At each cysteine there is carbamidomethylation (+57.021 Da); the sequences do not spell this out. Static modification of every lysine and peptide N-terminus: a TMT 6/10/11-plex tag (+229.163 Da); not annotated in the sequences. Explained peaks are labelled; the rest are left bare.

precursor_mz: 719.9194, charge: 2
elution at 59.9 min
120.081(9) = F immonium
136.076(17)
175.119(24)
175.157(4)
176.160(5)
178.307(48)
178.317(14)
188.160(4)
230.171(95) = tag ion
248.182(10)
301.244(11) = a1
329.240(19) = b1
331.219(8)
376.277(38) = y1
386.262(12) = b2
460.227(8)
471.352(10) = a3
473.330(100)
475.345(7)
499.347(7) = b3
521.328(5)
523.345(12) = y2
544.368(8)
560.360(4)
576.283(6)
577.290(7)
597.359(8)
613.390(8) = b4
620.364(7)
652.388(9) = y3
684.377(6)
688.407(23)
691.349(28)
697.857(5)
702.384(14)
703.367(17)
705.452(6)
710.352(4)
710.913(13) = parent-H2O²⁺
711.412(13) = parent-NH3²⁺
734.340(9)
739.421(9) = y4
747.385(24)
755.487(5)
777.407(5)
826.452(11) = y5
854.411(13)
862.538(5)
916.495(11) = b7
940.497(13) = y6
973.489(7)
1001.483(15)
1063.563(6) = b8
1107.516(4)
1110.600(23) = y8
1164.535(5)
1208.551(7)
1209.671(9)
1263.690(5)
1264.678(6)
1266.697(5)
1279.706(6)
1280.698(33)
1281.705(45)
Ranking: {"VGINSSEFK": "99%"}
Elemental formula: C59[13C]8H109N13[15N]2O19; Precursor error: +0.6 ppm; Explained intensity: 35%; Backbone bonds with an ion: 8 of 8; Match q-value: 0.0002; Source protein: SWI/SNF complex subunit SWI3B (SWI3B, Q84JG2); Residues: 208-216; Species: Arabidopsis thaliana; Stretches of unproven order: none

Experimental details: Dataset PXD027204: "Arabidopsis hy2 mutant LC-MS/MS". Sample from Arabidopsis thaliana. Recorded for this sample: strain: Col-4; material: seedlings; genotype: wild type; medium: half-strength Murashige and Skoog, 1% sucrose, agar; fraction: 5. Proteins were proteolysed with trypsin. Run on Orbitrap Fusion Lumos, fragmented with HCD.